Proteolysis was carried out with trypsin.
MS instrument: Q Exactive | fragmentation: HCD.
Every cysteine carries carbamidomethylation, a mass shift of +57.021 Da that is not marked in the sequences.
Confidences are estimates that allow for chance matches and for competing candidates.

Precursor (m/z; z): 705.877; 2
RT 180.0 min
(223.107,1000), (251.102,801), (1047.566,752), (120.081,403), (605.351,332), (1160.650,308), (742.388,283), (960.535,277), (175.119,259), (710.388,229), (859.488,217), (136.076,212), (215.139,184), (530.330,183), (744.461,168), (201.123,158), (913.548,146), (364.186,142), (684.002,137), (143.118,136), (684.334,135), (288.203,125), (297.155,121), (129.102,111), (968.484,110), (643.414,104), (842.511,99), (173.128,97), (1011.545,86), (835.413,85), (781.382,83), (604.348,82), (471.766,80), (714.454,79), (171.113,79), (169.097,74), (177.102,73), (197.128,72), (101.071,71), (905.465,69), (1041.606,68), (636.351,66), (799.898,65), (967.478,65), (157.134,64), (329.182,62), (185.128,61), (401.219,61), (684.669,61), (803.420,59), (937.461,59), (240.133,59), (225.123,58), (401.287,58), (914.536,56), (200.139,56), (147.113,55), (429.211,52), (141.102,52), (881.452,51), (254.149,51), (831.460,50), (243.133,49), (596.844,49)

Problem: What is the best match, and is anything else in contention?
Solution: SYLSTDTIELLR (prob. 0.99)

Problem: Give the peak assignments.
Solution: 175.119 [y1] | 288.203 [y2] | 401.287 [y3] | 530.330 [y4] | 643.414 [y5] | 744.461 [y6] | 859.488 [y7] | 960.535 [y8] | 1047.566 [y9] | 1160.650 [y10] | 251.102 [b2] | 364.186 [b3] | 471.766 [y8-H2O(2+)] | 223.107 [a2] | 173.128 [int. LS-CO] | 197.128 [int. TI-H2O] | 201.123 [int. LS] | 215.139 [int. TI] | 225.123 [int. IE-H2O] | 243.133 [int. IE] | 136.076 [Imm-Y]

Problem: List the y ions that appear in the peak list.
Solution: y1, y2, y3, y4, y5, y6, y7, y8, y9 and y10.